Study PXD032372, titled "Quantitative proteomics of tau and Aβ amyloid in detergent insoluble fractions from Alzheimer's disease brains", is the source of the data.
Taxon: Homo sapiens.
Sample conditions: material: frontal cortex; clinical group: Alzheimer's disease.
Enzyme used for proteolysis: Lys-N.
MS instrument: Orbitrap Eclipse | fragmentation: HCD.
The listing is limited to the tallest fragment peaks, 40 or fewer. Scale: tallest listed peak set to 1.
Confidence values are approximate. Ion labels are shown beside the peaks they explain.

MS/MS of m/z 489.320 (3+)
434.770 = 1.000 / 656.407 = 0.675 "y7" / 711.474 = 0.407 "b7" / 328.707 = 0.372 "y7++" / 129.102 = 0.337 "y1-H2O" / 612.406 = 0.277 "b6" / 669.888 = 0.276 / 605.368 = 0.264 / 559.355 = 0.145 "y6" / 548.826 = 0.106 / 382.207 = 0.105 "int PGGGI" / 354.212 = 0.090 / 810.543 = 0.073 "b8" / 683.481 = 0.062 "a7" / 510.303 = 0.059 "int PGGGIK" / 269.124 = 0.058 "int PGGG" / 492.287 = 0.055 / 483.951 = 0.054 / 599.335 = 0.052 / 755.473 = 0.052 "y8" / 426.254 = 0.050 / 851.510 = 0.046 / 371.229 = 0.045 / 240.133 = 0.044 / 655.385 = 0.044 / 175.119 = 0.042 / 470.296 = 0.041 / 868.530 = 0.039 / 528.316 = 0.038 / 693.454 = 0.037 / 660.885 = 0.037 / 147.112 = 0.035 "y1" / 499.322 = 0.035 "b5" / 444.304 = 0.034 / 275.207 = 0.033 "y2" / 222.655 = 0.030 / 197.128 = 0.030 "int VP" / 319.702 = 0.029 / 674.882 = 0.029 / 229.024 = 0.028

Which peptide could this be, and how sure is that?
KLGLSLVVPGGGIKK (0.99)
Probably mixed in: KEIIDPVLDRIR, charge 3, m/z 489.63; its peaks: 175.119 (y1), 371.229 (b3), 444.304 (y3), 599.335 (b5), 868.530 (y7)